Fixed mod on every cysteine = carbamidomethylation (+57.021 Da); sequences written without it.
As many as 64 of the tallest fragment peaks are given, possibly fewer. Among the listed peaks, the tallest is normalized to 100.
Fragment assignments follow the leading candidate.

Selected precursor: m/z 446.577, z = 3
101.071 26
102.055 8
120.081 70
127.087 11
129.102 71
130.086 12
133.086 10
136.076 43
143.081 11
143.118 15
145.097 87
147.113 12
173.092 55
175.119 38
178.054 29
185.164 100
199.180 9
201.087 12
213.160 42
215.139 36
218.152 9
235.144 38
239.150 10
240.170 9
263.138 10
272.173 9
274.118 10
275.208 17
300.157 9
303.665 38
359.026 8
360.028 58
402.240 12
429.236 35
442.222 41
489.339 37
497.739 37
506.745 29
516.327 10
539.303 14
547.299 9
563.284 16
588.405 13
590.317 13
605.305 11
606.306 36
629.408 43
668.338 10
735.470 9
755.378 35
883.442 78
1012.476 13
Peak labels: 102.055 [E immonium] | 175.119 [y1+] | 185.164 [a2+] | 213.160 [b2+] | 300.157 [internal LEG] | 402.240 [y3+] | 442.222 [y8++] | 497.739 [y9-H2O++] | 506.745 [y9++] | 539.303 [y4+] | 563.284 [y10++] | 668.338 [y5+] | 755.378 [y6+] | 883.442 [y8+] | 1012.476 [y9+]
Assignment: IVLEGASEHNLR
Posterior probability: 0.99
Elemental formula: C57H96N18O19 | Monoisotopic mass: 1336.7099 Da | Matched intensity: 34% | Backbone bonds with an ion: 8 of 11 | Order not fixed by the main ion series: I1-V2, G5-A6, N10-L11

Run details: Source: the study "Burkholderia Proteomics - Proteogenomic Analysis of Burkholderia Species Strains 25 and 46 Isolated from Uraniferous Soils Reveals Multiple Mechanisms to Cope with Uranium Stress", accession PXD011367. Sample organism: Burkholderia sp. H5.7(2011). Experimental condition: strain: SRS-46; genome: SAMN08567954; material: cells; treatment: untreated (no uranium); dose: 0 µM uranium; time: 1 day; medium: 4 M medium with 0.04% yeast extract. The sample was digested using trypsin. The instrument used was Q Exactive.